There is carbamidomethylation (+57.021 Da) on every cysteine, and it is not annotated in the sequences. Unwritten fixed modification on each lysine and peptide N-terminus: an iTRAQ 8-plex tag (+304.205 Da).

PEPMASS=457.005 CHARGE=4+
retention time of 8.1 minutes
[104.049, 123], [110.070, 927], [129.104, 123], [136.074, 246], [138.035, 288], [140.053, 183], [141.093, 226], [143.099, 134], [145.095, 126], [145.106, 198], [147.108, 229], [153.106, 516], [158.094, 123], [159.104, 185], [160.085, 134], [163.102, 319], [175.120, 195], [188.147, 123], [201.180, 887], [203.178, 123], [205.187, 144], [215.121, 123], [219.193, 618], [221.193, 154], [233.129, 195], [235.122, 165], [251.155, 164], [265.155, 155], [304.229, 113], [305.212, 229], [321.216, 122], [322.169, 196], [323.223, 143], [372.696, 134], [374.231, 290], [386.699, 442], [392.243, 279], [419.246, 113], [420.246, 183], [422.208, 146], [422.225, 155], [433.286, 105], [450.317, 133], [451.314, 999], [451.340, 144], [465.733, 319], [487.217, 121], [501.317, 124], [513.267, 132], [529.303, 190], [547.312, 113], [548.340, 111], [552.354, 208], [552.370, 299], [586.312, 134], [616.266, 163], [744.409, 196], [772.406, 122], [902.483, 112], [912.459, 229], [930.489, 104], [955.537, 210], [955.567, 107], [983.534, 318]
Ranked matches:
#1 SHGGEASIMVTK [high, 99%]
PTMs: only the fixed ones; Elemental formula: C64[13C]14H133N21[15N]2O24S; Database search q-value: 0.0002; Residues the ladder does not order: G3-E5, I8-V10
Annotated peaks:
[104.049, 123] none, [110.070, 927] immonium H, [129.104, 123] none, [136.074, 246] none, [138.035, 288] none, [140.053, 183] none, [141.093, 226] none, [143.099, 134] none, [145.095, 126] none, [145.106, 198] none, [147.108, 229] none, [153.106, 516] none, [158.094, 123] none, [159.104, 185] none, [160.085, 134] none, [163.102, 319] none, [175.120, 195] none, [188.147, 123] none, [201.180, 887] none, [203.178, 123] none, [205.187, 144] none, [215.121, 123] none, [219.193, 618] none, [221.193, 154] none, [233.129, 195] none, [235.122, 165] none, [251.155, 164] none, [265.155, 155] b2++, [304.229, 113] none, [305.212, 229] whole tag, [321.216, 122] none, [322.169, 196] none, [323.223, 143] none, [372.696, 134] none, [374.231, 290] none, [386.699, 442] b5++, [392.243, 279] b1, [419.246, 113] none, [420.246, 183] none, [422.208, 146] none, [422.225, 155] b6++, [433.286, 105] none, [450.317, 133] none, [451.314, 999] y1, [451.340, 144] none, [465.733, 319] b7++, [487.217, 121] none, [501.317, 124] a2, [513.267, 132] b8-H2O++, [529.303, 190] b2, [547.312, 113] none, [548.340, 111] none, [552.354, 208] none, [552.370, 299] y2, [586.312, 134] none, [616.266, 163] none, [744.409, 196] none, [772.406, 122] none, [902.483, 112] none, [912.459, 229] b7-H2O, [930.489, 104] none, [955.537, 210] none, [955.567, 107] none, [983.534, 318] none

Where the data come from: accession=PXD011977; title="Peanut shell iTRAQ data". This sample is of Arachis hypogaea origin. The protease here was trypsin. Recorded on TripleTOF 5600.